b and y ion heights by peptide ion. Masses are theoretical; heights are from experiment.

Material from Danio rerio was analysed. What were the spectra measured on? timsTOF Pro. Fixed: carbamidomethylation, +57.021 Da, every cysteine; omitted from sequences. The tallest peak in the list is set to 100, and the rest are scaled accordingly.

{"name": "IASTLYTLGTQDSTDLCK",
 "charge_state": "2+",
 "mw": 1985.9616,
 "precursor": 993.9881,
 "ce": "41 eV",
 "productMz": [272.160, 307.143, 373.208, 420.228, 486.292, 535.254, 636.302, 649.356, 723.334, 750.403, 838.361, 863.487, 920.509, 966.420, 1021.556, 1067.467, 1124.489, 1237.573, 1338.621],
 "RelativeIntensity": [55, 100, 85, 20, 39, 19, 7, 9, 18, 30, 12, 7, 32, 53, 7, 8, 17, 19, 21],
 "ion": ["b3", "y2", "b4", "y3", "b5", "y4", "y5", "b6", "y6", "b7", "y7", "b8", "b9", "y8", "b10", "y9", "y10", "y11", "y12"]}

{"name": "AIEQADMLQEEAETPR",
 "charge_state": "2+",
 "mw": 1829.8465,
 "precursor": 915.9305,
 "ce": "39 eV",
 "productMz": [272.172, 314.171, 373.219, 442.230, 502.262, 513.267, 573.299, 628.294, 702.342, 759.334, 831.384, 872.418, 959.443, 1000.477, 1072.527, 1129.519, 1258.562, 1318.594],
 "RelativeIntensity": [62, 27, 100, 28, 27, 26, 41, 52, 15, 35, 22, 13, 12, 11, 88, 46, 60, 15],
 "ion": ["y2", "b3", "y3", "b4", "y4", "b5", "y5", "b6", "y6", "b7", "y7", "b8", "y8", "b9", "y9", "b10", "b11", "y11"]}

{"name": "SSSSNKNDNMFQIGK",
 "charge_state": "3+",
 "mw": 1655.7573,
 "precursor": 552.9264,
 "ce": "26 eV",
 "productMz": [296.676, 317.218, 349.135, 410.675, 445.277, 467.697, 533.217, 591.273, 592.345, 597.800, 654.822, 670.780, 698.338, 705.316, 723.386, 741.854, 785.370, 820.343, 837.429, 934.386, 952.456, 1065.427, 1066.499],
 "RelativeIntensity": [8, 29, 28, 39, 41, 32, 12, 6, 80, 35, 40, 33, 49, 34, 35, 100, 41, 14, 35, 49, 14, 7, 24],
 "ion": ["y5 2+", "y3", "b4", "b8 2+", "y4", "b9 2+", "b10 2+", "b6", "y5", "y10 2+", "y11 2+", "b12 2+", "y12 2+", "b7", "y6", "y13 2+", "y14 2+", "b8", "y7", "b9", "y8", "b10", "y9"]}

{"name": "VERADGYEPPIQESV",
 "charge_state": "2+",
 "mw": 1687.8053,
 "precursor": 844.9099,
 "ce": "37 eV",
 "productMz": [334.161, 385.219, 456.257, 462.219, 571.283, 628.305, 672.356, 769.409, 791.368, 898.452, 920.411, 1017.464, 1114.516, 1227.600, 1355.659],
 "RelativeIntensity": [44, 42, 47, 82, 35, 17, 20, 100, 24, 9, 84, 9, 10, 34, 35],
 "ion": ["y3", "b3", "b4", "y4", "b5", "b6", "y6", "y7", "b7", "y8", "b8", "b9", "b10", "b11", "b12"]}

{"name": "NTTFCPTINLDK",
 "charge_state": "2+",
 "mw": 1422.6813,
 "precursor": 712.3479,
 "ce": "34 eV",
 "productMz": [216.098, 262.140, 317.146, 375.224, 464.214, 489.267, 602.351, 624.245, 703.398, 800.451, 960.482, 1049.472, 1107.550, 1208.598, 1309.646],
 "RelativeIntensity": [26, 29, 17, 24, 12, 30, 19, 30, 26, 100, 17, 26, 19, 8, 35],
 "ion": ["b2", "y2", "b3", "y3", "b4", "y4", "y5", "b5", "y6", "y7", "y8", "b9", "y9", "y10", "y11"]}

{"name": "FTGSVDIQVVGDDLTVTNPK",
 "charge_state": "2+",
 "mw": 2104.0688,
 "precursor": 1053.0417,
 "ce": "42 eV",
 "productMz": [244.166, 249.123, 306.145, 358.208, 393.177, 459.256, 492.245, 558.325, 607.272, 659.372, 720.356, 772.456, 848.415, 887.483, 947.483, 1002.510, 1046.552, 1059.532, 1103.573, 1158.600, 1218.600, 1257.668, 1333.627, 1385.727, 1613.838],
 "RelativeIntensity": [47, 22, 71, 78, 25, 80, 15, 31, 33, 34, 30, 21, 46, 20, 18, 19, 26, 100, 26, 33, 6, 41, 5, 29, 14],
 "ion": ["y2", "b2", "b3", "y3", "b4", "y4", "b5", "y5", "b6", "y6", "b7", "y7", "b8", "y8", "b9", "y9", "b10", "y10", "b11", "y11", "b12", "y12", "b13", "y13", "y15"]}